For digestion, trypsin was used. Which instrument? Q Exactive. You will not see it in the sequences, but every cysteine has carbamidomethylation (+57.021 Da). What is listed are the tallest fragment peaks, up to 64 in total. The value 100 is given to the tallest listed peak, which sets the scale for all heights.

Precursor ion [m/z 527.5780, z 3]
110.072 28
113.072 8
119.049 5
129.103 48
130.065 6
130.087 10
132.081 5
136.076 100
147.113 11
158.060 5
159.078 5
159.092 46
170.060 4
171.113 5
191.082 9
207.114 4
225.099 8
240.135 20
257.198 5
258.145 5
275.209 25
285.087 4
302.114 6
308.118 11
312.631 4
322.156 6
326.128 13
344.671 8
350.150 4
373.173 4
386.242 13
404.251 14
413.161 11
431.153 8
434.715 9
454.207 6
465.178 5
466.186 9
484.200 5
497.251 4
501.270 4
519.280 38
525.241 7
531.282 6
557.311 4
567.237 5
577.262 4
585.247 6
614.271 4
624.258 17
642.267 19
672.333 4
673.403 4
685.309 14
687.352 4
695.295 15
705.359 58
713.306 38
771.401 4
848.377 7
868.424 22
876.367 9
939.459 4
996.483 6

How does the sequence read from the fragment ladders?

The precursor is at m/z 527.5780, its charge is 3+, and its neutral mass is 1579.712 Da.

We read the y series from the C-terminus, starting from water plus a proton (19.018):
y1 147.113: +128.095 = K
y2 275.209: +128.096 = K
y3 404.251: +129.042 = E
y4 519.280: +115.029 = D
y5 705.359: +186.079 = W
y6 868.424: +163.065 = Y
y7 939.459: +71.035 = A
y8 996.483: +57.024 = G
MH+ minus the last y ion: 584.24 = a stretch of undetermined residues

b-ion ladder, read starting at the N-terminus, from a single proton (1.007):
b ion 326.128: +325.121 = a stretch of undetermined residues
b ion 413.161: +87.033 = S
b ion 484.200: +71.039 = A
b ion 585.247: +101.047 = T
b ion 642.267: +57.020 = G
b ion 713.306: +71.039 = A
b ion 876.367: +163.061 = Y

Sequence with mass gaps: [325.121]SATGAYWDEKK.

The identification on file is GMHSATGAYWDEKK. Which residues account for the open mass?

GMH weighs 325.121, for the gap of 325.121.
Total: 1579.709 Da calculated, 1579.712 Da from the precursor.

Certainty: 0.99
Ion assignments: {"immonium H": 110.07, "y1-H2O": 129.10, "y1-NH3": 130.09, "immonium Y": 136.08, "y1": 147.11, "SA internal": 159.08, "immonium W": 159.09, "HS internal": 225.10, "EK-H2O internal": 240.14, "y2-H2O": 257.20, "EK internal": 258.15, "y2": 275.21, "WD internal": 302.11, "b3-H2O": 308.12, "b7-H2O 2+": 312.63, "YW-CO internal": 322.16, "b3": 326.13, "y5-NH3 2+": 344.67, "YW internal": 350.15, "DEK internal": 373.17, "y3-H2O": 386.24, "y3": 404.25, "b4": 413.16, "y6 2+": 434.72, "YWD internal": 465.18, "b5-H2O": 466.19, "b5": 484.20, "y4-H2O": 501.27, "y4": 519.28, "b6-H2O": 567.24, "b6": 585.25, "a7": 614.27, "b7-H2O": 624.26, "b7": 642.27, "a8": 685.31, "y5-H2O": 687.35, "b8-H2O": 695.30, "y5": 705.36, "b8": 713.31, "a9": 848.38, "y6": 868.42, "b9": 876.37, "y7": 939.46, "y8": 996.48}